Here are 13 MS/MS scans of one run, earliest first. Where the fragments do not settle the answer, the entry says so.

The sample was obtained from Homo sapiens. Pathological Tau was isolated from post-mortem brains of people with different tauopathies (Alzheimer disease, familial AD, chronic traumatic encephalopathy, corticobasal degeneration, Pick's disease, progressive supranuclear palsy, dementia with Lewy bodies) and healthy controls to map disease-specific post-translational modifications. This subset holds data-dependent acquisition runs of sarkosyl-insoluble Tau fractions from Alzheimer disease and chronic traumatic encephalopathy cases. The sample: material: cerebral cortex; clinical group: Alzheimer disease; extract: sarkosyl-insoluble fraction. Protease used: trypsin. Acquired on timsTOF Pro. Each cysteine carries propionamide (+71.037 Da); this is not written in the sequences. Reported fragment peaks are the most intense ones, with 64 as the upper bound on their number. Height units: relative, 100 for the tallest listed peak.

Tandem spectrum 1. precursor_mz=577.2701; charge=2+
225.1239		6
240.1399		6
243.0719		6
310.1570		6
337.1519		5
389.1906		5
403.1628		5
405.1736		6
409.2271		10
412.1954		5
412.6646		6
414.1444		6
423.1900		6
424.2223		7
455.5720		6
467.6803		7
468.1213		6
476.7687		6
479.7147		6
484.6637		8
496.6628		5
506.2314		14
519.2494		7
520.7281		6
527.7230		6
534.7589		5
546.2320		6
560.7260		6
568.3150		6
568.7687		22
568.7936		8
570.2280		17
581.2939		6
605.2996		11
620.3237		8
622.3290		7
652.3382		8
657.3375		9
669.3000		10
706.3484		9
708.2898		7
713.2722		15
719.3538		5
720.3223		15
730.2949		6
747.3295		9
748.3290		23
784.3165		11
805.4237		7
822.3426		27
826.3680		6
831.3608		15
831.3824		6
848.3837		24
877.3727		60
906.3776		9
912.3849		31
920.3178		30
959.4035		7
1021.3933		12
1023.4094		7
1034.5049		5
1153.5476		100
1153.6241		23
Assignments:
y3 +EM[+15.9949]K	423.19
y4 +M[+15.9949]	570.23
y5 +V	669.30
y6 +D	784.32
y7 +Q	912.38
y8²⁺ +Q	520.73
y3-H2O	405.17
y4-CH4SO	506.23
y5-CH4SO	605.30
y6-CH4SO	720.32
y7-CH4SO	848.38
y8-NH3	1023.41
b2-NH3	225.12
Candidate: LQQDVM[+15.9949]EM[+15.9949]K (prob. 0.90)
Intensity explained: 22%
Backbone bonds with an ion: 6 of 8
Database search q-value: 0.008
Protein: Kinesin-like protein KIF21A (KIF21A, Q7Z4S6)
Observed mass: 1152.526 Da

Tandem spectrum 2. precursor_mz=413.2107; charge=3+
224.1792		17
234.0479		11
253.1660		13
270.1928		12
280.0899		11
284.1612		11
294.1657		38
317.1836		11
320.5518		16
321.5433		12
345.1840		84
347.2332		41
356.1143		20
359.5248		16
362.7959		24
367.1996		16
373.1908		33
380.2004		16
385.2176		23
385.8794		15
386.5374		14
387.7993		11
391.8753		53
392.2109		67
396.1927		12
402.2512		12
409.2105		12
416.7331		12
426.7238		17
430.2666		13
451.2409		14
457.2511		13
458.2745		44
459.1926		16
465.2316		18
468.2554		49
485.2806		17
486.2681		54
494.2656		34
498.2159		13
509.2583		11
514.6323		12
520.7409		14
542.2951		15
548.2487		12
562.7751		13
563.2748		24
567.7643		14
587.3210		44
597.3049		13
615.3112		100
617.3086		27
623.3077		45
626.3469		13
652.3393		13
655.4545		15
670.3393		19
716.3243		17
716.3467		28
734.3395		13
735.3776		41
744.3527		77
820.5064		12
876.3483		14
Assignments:
y3 +LSK	347.23
y4 +M[+15.9949]	494.27
y5 +E	623.31
b2 +LR	270.19
b3 +D	385.22
b4 +T	486.27
b5 +E	615.31
b6 +E	744.35
y4-CH4SO	430.27
y6-H2O	734.34
b2-NH3	253.17
b4-H2O	468.26
b5-H2O	597.30
a4	458.27
parent-CH4SO³⁺	391.88
parent-CH4SO³⁺ iso1	392.21
Candidate: LRDTEEM[+15.9949]LSK (prob. 0.99)
Intensity explained: 42%
Backbone bonds with an ion: 6 of 9
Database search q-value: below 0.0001
Protein: Charged multivesicular body protein 4b (CHMP4B, Q9H444)
Observed mass: 1236.610 Da

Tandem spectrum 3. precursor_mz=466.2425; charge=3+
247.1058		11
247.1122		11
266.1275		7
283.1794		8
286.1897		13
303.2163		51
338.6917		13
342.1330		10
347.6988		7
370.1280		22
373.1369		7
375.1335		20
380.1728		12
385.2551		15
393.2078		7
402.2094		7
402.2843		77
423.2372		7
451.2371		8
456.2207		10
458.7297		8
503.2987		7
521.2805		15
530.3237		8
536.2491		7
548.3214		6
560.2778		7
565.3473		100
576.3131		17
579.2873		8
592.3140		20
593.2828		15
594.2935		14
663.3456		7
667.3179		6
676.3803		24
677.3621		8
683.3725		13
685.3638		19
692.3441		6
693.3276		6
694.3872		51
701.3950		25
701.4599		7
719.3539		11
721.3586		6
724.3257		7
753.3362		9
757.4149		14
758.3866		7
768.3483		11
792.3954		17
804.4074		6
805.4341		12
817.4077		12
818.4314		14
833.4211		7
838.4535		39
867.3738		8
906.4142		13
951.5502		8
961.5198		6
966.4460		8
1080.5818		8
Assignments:
y6	701.40
y7 +H	838.45
y9 +EL	1080.58
y10²⁺ +A	576.31
Candidate: ACAELHQNVNVK (prob. 0.90)
Intensity explained: 9%
Backbone bonds with an ion: 4 of 11
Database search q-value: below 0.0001
Protein: Vacuolar protein sorting-associated protein 35 (VPS35, Q96QK1)
Observed mass: 1395.706 Da

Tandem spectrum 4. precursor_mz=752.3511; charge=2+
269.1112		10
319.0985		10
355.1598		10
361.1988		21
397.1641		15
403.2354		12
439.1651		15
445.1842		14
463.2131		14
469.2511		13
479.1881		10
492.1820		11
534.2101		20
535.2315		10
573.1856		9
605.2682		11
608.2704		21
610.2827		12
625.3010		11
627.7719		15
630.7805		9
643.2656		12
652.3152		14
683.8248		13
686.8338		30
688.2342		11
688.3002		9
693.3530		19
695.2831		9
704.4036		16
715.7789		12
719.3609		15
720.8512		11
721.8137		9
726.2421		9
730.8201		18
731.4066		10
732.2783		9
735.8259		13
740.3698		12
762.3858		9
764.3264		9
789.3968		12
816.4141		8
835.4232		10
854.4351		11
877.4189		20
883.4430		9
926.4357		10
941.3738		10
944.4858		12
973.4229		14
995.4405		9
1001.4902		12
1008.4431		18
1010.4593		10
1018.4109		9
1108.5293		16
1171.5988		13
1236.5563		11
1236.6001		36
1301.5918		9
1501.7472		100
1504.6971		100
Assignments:
y3 +VER	403.24
y11²⁺	686.83
b2 +MH	269.11
b3 +Q	397.16
b5 +VM[+15.9949]	643.27
y10-CH4SO	1171.60
Candidate: MHQVM[+15.9949]SIEEVER (prob. 0.90)
Intensity explained: 9%
Backbone bonds with an ion: 5 of 11
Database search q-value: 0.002
Protein: Charged multivesicular body protein 6 (CHMP6, Q96FZ7)
Observed mass: 1502.688 Da

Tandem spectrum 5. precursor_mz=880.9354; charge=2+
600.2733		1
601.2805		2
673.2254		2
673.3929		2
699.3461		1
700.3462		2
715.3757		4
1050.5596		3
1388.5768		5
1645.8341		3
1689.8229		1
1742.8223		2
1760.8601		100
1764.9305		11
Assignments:
y6	673.39
y14	1645.83
b5	600.27
b6 +V	699.35
b12	1388.58
parent	1760.86
Candidate: DRVNDVCTNGQDLIK (prob. 0.90)
Intensity explained: 81%
Backbone bonds with an ion: 5 of 14
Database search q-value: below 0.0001
Protein: Spectrin alpha chain, non-erythrocytic 1 (SPTAN1, Q13813)
Observed mass: 1759.856 Da

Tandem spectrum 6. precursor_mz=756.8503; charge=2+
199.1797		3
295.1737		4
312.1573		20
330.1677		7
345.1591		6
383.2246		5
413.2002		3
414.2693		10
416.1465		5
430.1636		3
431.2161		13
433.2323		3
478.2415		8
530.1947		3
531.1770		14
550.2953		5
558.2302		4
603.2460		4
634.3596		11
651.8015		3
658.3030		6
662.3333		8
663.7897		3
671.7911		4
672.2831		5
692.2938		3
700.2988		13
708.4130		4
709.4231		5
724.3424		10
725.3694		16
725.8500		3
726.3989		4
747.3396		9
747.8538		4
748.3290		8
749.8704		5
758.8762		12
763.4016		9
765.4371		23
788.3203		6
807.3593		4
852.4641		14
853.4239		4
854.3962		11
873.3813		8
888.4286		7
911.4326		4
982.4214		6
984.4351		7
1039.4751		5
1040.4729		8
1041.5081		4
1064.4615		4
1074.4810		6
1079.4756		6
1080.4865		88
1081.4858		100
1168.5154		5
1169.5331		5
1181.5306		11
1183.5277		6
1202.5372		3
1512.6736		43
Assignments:
y4	414.27
y6 +GY	634.36
y7 +E	763.40
y9 +EM[+15.9949]	1039.48
y10 +E	1168.52
y11²⁺ +C	671.79
y12²⁺ +G	700.30
b3 +LGC	345.16
b5 +EE	603.25
parent-NH3²⁺	748.33
parent	1512.67
Candidate: LGCEEM[+15.9949]EGYGPLK (prob. 0.90)
Intensity explained: 18%
Backbone bonds with an ion: 8 of 12
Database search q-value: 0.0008
Observed mass: 1511.686 Da

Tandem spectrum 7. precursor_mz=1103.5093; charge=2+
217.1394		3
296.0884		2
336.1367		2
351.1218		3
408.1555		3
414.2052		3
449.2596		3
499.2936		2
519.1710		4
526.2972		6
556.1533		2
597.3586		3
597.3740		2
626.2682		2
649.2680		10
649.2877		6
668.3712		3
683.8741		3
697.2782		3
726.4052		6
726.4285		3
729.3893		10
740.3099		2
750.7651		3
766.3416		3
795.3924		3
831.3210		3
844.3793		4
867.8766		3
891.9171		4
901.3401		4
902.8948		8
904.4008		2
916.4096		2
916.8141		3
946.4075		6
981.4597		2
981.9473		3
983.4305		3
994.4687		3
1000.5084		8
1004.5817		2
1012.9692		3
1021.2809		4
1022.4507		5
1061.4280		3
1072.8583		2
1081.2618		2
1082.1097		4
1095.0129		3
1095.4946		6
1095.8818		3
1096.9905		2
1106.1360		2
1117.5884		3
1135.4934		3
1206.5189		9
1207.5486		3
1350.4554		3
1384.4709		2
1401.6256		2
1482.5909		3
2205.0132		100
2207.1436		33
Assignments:
y6	729.39
b5	649.27
b10	1135.49
b11 +A	1206.52
a2	217.14
Candidate: MIQM[+15.9949]EPQFGGAPCPETVQR (prob. 0.80) / M[+15.9949]IQMEPQFGGAPCPETVQR (prob. 0.10)
Positional isomers that this scan does not fully resolve.
Protein: Spondin-1 (SPON1, Q9HCB6)
Observed mass: 2205.004 Da

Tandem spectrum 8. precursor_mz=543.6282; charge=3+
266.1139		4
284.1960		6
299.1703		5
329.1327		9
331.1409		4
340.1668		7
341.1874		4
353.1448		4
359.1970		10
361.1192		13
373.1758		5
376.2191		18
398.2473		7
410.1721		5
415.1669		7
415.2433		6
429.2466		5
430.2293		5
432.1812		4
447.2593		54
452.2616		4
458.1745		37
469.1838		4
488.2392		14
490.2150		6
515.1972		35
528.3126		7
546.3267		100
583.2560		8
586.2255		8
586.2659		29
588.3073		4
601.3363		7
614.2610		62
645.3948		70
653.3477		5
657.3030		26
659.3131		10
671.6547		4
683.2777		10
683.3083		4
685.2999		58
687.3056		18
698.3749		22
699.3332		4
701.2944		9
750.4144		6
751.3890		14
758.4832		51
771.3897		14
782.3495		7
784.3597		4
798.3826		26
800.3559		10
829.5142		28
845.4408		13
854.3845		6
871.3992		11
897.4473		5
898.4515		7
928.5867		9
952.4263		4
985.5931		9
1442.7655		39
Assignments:
y3 +QTK	376.22
y4 +A	447.26
y5 +V	546.33
y6 +V	645.39
y7 +L	758.48
y8 +A	829.51
y9 +V	928.59
y10 +G	985.59
y14	1442.77
b4	341.19
b7 +CEG	701.29
b8 +V	800.36
b9 +A	871.40
y3-NH3	359.20
y4-H2O	429.25
y4-NH3	430.23
y5-H2O	528.31
b7-H2O	683.28
b8-H2O	782.35
internal VAL	284.20
internal VAQ	299.17
internal GCE	361.12
internal PGCE	458.17
internal PGCEG	515.20
internal PGCEGV	614.26
Candidate: SVPGCEGVALVVAQTK (prob. 0.99)
Intensity explained: 61%
Backbone bonds with an ion: 10 of 15
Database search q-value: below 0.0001
Protein: IgGFc-binding protein (FCGBP, Q9Y6R7)
Observed mass: 1627.863 Da

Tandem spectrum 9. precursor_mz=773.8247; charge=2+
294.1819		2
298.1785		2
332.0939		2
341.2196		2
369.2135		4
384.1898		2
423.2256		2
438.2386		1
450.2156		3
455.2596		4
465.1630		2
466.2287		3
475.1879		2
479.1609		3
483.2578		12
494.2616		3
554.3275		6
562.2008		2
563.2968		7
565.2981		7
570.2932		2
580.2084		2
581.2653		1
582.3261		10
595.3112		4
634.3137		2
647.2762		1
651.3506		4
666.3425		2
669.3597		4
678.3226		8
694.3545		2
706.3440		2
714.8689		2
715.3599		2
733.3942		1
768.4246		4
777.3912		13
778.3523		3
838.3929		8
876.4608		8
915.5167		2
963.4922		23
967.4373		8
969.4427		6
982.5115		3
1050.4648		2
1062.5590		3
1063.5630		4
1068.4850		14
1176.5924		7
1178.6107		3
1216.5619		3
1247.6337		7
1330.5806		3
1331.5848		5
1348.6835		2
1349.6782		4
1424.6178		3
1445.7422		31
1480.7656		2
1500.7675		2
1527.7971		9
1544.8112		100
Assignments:
y2 +FK	294.18
y3 +E	423.23
y4 +A	494.26
y5 +T	595.31
y7 +DQ	838.39
y8 +E	967.44
y9 +T	1068.49
y11 +DF	1330.58
b2 +[+42.0106]-CD	332.09
b3 +F	479.16
b4 +T	580.21
y6-NH3	706.34
b4-H2O	562.20
Candidate: [+42.0106]-CDFTEDQTAEFK (prob. 0.90)
Intensity explained: 14%
Backbone bonds with an ion: 9 of 11
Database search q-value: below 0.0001
Protein: Myosin light polypeptide 6 (MYL6, P60660)
Observed mass: 1545.635 Da

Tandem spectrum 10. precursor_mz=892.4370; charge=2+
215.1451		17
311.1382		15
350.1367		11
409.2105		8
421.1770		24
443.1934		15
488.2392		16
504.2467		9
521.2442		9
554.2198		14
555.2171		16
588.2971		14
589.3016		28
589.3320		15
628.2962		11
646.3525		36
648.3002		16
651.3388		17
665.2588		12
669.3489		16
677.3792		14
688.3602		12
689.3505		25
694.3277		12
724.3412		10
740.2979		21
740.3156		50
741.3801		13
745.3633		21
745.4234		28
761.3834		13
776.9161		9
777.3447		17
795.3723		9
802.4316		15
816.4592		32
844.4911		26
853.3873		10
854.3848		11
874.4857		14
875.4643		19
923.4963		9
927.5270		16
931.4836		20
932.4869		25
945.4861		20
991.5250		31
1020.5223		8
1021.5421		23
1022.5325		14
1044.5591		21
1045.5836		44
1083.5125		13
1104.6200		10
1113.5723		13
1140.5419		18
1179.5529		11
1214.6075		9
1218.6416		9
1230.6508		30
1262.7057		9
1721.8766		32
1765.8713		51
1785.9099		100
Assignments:
y7	816.46
y8 +D	931.48
y9 +L	1044.56
y10 +W	1230.65
b3 +[-17.0265]-QAQ	311.14
b5 +DQ	554.22
b6 +W	740.30
b7 +L	853.39
Candidate: [-17.0265]-QAQDQWLDEQLSIAR (prob. 0.90)
Intensity explained: 13%
Backbone bonds with an ion: 5 of 14
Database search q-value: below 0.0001
Protein: Serine/threonine-protein phosphatase CPPED1 (CPPED1, Q9BRF8)
Observed mass: 1782.859 Da

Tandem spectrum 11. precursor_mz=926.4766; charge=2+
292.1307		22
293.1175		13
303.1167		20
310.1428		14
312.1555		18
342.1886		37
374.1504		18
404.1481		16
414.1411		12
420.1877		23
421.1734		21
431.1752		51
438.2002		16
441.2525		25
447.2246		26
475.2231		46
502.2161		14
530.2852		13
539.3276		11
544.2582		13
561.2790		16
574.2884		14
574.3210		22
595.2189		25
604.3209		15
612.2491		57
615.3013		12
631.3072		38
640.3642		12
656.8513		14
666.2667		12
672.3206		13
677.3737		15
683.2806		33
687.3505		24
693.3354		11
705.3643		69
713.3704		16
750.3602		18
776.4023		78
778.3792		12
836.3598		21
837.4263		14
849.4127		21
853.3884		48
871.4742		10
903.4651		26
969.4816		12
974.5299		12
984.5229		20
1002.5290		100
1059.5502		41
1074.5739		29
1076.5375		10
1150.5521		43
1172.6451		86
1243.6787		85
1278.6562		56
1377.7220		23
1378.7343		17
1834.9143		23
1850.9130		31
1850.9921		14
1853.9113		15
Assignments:
y5	604.32
y6 +T	705.36
y10	1059.55
y10²⁺	530.29
y11 +L	1172.65
b4	438.20
y6-H2O	687.35
b4-H2O	420.19
b4-NH3	421.17
Candidate: [-17.0265]-QQTPIELSLPGTVMAQR (prob. 0.90)
Intensity explained: 18%
Backbone bonds with an ion: 5 of 16
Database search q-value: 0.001
Protein: Spermatogenesis- and oogenesis-specific basic helix-loop-helix-containing protein 2 (SOHLH2, Q9NX45)
Observed mass: 1850.939 Da

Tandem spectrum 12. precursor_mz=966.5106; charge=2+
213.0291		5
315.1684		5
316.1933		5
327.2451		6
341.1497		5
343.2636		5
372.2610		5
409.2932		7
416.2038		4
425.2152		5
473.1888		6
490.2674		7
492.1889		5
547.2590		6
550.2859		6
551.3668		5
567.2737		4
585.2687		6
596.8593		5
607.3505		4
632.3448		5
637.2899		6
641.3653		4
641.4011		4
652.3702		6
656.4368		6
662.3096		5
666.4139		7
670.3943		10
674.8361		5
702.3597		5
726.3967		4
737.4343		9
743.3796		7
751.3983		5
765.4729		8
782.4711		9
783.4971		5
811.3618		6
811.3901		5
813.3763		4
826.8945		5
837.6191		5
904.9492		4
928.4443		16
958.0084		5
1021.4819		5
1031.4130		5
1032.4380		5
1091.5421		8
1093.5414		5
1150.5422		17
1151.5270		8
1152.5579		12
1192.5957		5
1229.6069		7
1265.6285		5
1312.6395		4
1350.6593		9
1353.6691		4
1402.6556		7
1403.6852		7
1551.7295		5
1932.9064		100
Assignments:
b7	811.36
b10 +LPE	1150.54
y8-NH3	765.47
b10-NH3²⁺	567.27
parent-NH3²⁺	958.01
Candidate: DRADPQQLPEAVPAGLVR (prob. 0.60) / another sequence or form (prob. 0.40)
Observed mass: 1931.007 Da

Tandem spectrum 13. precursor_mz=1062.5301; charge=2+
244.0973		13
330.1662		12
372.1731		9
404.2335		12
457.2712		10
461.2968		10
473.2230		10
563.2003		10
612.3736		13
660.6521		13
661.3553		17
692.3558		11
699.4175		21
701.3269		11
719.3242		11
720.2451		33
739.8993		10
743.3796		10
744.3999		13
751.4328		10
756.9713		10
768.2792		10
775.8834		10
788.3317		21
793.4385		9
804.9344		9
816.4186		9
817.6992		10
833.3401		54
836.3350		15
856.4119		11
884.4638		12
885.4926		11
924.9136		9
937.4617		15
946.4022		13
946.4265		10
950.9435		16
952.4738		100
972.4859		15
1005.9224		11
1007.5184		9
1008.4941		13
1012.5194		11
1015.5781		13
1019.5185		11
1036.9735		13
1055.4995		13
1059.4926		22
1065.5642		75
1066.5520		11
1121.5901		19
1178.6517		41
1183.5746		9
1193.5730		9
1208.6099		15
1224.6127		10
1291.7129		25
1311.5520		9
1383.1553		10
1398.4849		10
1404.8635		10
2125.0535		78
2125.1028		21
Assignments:
y8	952.47
y9 +L	1065.56
y10 +I	1178.65
y11 +L	1291.71
b7	720.25
b8 +L	833.34
b9 +L	946.43
b10 +I	1059.49
Candidate: GDMSEAELLILDEFTTLAR (prob. 0.90)
Intensity explained: 33%
Backbone bonds with an ion: 5 of 18
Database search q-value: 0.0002
Protein: Ryanodine receptor 2 (RYR2, Q92736)
Observed mass: 2123.046 Da